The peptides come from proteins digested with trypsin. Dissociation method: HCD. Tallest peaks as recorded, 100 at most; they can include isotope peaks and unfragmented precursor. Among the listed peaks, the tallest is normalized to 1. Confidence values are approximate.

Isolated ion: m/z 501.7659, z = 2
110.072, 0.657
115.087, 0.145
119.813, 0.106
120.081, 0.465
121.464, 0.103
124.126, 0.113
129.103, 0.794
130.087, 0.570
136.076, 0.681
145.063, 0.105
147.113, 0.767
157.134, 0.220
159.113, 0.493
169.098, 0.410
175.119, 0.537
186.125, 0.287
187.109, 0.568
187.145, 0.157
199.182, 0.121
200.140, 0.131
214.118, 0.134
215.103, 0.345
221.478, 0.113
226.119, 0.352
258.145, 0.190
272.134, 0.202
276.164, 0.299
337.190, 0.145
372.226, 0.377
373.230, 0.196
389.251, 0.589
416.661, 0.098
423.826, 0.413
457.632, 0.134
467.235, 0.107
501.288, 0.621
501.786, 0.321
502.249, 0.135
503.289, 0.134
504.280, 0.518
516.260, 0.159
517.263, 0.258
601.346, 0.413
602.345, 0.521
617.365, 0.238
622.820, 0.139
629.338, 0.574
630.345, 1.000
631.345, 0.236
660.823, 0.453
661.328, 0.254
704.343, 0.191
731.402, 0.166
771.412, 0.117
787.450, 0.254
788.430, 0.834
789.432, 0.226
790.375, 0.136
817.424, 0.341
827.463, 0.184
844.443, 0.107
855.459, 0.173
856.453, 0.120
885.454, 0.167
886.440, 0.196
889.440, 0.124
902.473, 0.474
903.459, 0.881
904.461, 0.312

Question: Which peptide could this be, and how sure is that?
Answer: VDGNLN(deam)LTR, probability 99%

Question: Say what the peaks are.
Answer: 175.119 [y1]; 187.109 [a2]; 215.103 [b2]; 276.164 [y2]; 372.226 [y3-NH3]; 373.230 [y3-NH3 M+1]; 389.251 [y3]; 504.280 [y4]; 617.365 [y5]; 731.402 [y6]; 771.412 [y7-NH3]; 788.430 [y7]; 789.432 [y7 M+1]; 885.454 [y8-H2O]; 886.440 [y8-NH3]; 903.459 [y8]; 904.461 [y8 M+1]

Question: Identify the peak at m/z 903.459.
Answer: The ion at m/z 903.459 is y8, corresponding to the last 8 residues (DGNLNLTR), charge 1+.

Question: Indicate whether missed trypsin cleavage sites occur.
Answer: There are none.